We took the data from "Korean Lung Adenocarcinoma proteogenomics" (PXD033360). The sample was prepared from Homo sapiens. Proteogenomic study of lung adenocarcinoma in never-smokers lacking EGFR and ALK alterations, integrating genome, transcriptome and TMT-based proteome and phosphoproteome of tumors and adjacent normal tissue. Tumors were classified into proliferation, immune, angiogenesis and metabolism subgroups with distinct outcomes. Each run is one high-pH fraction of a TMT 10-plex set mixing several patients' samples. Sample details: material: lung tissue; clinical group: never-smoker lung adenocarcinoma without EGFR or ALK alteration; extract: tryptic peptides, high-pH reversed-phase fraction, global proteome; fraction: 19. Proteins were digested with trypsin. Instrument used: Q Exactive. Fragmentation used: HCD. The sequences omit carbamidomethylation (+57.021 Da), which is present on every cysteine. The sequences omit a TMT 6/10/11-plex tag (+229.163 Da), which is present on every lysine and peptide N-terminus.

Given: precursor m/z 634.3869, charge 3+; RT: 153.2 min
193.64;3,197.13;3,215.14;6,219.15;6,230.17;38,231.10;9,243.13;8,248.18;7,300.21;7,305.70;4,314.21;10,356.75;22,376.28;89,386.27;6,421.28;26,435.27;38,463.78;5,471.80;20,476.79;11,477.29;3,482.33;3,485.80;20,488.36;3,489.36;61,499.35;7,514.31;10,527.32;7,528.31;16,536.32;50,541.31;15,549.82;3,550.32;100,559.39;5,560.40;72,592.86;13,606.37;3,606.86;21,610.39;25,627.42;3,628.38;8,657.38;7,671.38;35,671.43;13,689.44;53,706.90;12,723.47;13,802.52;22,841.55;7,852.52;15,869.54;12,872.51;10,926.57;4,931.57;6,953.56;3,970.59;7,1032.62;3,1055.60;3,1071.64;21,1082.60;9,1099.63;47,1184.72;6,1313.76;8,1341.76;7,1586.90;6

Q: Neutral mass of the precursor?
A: By the relation M = (m/z − 1.00728) × 3, M is 1900.139 Da.

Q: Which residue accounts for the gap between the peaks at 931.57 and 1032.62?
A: The peaks are 101.05 apart, matching threonine (T) with residue mass 101.05.

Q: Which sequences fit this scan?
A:
- RLQLETEIEALK (very high, 99%)

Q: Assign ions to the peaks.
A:
| m/z | ion |
|---|---|
| 193.64 | b1^2+ |
| 215.14 | internal-LE-CO |
| 230.17 | cleaved tag |
| 231.10 | internal-ET |
| 243.13 | internal-LE |
| 305.70 | b3-NH3^2+ |
| 314.21 | b3^2+ |
| 376.28 | y1 |
| 386.27 | b1 |
| 435.27 | b5^2+ |
| 476.79 | b6-H2O^2+ |
| 477.29 | b6-NH3^2+ |
| 482.33 | b2-NH3 |
| 485.80 | b6^2+ |
| 489.36 | y2 |
| 499.35 | b2 |
| 541.31 | b7-H2O^2+ |
| 550.32 | b7^2+ |
| 560.40 | y3 |
| 606.86 | b8^2+ |
| 610.39 | b3-NH3 |
| 627.42 | b3 |
| 628.38 | parent-H2O^3+ |
| 671.38 | b9^2+ |
| 671.43 | y4-H2O |
| 689.44 | y4 |
| 706.90 | b10^2+ |
| 723.47 | b4-NH3 |
| 802.52 | y5 |
| 841.55 | a5 |
| 852.52 | b5-NH3 |
| 869.54 | b5 |
| 931.57 | y6 |
| 953.56 | b6-NH3 |
| 970.59 | b6 |
| 1032.62 | y7 |
| 1071.64 | a7 |
| 1082.60 | b7-NH3 |
| 1099.63 | b7 |
| 1313.76 | a9 |
| 1341.76 | b9 |

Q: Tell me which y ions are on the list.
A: y1, y2, y3, y4, y5, y6 and y7.

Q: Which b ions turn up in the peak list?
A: b1, b2, b3, b5, b6, b7, b8, b9 and b10.

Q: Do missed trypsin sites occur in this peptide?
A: Missed cleavages: 1; C-terminal to R1.

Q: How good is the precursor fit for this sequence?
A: Calculated m/z 634.3872 implies an error of -0.5 ppm.